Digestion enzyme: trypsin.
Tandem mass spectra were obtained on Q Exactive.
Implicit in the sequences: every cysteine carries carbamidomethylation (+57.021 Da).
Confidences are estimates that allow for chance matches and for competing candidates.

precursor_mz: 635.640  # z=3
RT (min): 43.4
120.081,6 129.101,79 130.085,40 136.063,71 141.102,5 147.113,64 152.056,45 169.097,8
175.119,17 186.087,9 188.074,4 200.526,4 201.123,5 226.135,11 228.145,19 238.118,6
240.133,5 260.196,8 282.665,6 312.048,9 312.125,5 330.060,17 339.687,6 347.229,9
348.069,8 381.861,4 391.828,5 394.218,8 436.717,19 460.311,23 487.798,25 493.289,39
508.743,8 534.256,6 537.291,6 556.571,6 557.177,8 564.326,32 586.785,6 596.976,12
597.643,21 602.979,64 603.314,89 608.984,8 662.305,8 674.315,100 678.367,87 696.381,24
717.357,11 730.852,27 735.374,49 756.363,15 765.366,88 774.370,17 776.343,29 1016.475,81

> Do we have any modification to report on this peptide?
Yes, the peptide bears phosphorylation on S4.

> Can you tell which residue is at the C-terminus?
K (lysine).

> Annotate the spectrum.
147.113 = y1; 260.196 = y2; 347.229 = y3; 460.311 = y4; 735.374 = y6; 436.717 = y7^2; 1016.475 = y9; 508.743 = y9^2; 228.145 = b2; 662.305 = b6; 776.343 = b7; 129.101 = y1-H2O; 130.085 = y1-NH3; 717.357 = y6-H2O; 394.218 = b4-H3PO4; 493.289 = b5-H3PO4; 564.326 = b6-H3PO4; 282.665 = b6-H3PO4^2; 678.367 = b7-H3PO4; 339.687 = b7-H3PO4^2; 674.315 = b13-H3PO4^2; 730.852 = b14-H3PO4^2; 774.370 = b15-H3PO4^2; 602.979 = precursor-H3PO4^3; 141.102 = int(AP-CO); 169.097 = int(AP); 186.087 = int(AN); 201.123 = int(LS); 603.314 = precursor-H3PO4^3 13C

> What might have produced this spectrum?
{"RAPS[+79.9663]VANIGSHCDLSLK": 0.99}

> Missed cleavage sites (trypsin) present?
The enzyme failed to cut after R1, giving a count of 1.

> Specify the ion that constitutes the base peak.
m/z 674.315 corresponds to b13-H3PO4^2, i.e. the first 13 residues (RAPSVANIGSHCD), charge 2+ after loss of phosphoric acid.